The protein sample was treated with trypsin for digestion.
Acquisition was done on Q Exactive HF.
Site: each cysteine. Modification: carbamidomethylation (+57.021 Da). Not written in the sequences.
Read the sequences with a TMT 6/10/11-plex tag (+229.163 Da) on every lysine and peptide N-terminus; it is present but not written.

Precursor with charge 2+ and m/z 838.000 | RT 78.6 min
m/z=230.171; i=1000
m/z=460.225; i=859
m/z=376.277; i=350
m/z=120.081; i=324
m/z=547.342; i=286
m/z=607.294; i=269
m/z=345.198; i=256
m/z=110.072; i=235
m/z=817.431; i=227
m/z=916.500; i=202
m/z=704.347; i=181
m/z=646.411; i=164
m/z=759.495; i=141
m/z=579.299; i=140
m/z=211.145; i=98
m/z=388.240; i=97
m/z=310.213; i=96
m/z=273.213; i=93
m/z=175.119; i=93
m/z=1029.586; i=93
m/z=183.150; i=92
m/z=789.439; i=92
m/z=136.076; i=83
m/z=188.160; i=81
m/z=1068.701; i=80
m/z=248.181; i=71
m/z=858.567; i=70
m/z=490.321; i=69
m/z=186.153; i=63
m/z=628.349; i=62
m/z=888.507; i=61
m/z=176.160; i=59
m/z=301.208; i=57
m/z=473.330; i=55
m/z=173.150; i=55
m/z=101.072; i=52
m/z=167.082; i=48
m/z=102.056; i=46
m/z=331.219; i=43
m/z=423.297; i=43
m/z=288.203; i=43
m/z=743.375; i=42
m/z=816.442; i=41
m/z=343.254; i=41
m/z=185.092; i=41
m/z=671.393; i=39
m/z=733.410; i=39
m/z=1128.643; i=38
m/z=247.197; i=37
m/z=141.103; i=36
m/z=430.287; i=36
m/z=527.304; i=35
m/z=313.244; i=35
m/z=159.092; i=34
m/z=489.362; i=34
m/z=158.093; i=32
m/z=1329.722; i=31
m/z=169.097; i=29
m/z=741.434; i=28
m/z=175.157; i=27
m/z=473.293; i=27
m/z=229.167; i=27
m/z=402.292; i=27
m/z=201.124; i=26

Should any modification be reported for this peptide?
None.

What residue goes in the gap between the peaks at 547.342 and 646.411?
Peak-to-peak difference 99.069; matches valine (V), residue mass 99.068.

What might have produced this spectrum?
1. DDFPIVLVGNK (99%)

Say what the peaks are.
| m/z | ion |
|---|---|
| 120.081 | F immonium |
| 183.150 | int PI-CO |
| 211.145 | int PI |
| 230.171 | whole tag |
| 310.213 | int PIV |
| 345.198 | b1 |
| 376.277 | y1 |
| 423.297 | int PIVL |
| 460.225 | b2 |
| 473.293 | y2-NH3 |
| 490.321 | y2 |
| 547.342 | y3 |
| 579.299 | a3 |
| 607.294 | b3 |
| 646.411 | y4 |
| 704.347 | b4 |
| 759.495 | y5 |
| 789.439 | a5 |
| 817.431 | b5 |
| 858.567 | y6 |
| 888.507 | a6 |
| 916.500 | b6 |
| 1029.586 | b7 |
| 1068.701 | y8 |
| 1128.643 | b8 |

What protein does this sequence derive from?
Ras-related protein R-Ras (Rras, P10833), residues 133 to 143.

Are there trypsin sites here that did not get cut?
None present.

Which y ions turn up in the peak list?
y1, y2, y3, y4, y5, y6 and y8.

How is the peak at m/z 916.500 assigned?
The ion at m/z 916.500 is b6, corresponding to the first 6 residues (DDFPIV), charge 1+.